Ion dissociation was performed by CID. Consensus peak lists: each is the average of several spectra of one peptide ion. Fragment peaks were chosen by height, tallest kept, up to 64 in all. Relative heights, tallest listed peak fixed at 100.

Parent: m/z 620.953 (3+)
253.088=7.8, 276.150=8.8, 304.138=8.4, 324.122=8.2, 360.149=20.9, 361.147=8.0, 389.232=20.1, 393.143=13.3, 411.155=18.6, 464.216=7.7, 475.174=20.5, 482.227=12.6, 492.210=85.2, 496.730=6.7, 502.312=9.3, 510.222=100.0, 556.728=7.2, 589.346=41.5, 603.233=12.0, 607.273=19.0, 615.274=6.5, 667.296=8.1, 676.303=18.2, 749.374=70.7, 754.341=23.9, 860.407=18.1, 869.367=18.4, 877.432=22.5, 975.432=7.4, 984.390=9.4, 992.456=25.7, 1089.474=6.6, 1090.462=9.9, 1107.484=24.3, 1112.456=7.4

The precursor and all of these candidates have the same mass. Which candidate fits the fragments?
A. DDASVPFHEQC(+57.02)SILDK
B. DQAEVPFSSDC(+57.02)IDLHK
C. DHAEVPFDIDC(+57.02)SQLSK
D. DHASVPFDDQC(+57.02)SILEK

The answer is D.

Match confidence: 0.99
Peaks accounted for: y2 276.150 | y3 389.232 | y4 502.312 | y5 589.346 | y6 749.374 | y7 877.432 | y8 992.456 | y8^2 496.730 | y9 1107.484 | y11^2 676.303 | b2 253.088 | b3 324.122 | b4 411.155 | b5 510.222 | b6 607.273 | b6^2 304.138 | b7 754.341 | b8 869.367 | b9 984.390 | b10 1112.456 | b10^2 556.728 | y7-NH3 860.407 | y8-NH3 975.432 | y9-H2O 1089.474 | y9-NH3 1090.462 | y11-H2O^2 667.296 | b4-H2O 393.143 | b5-H2O 492.210 | a5 482.227 | precursor-NH3^3 615.274 | internal PFD 360.149 | internal C(+57.02)SI 361.147 | internal PFDD 475.174 | internal PFDDQ 603.233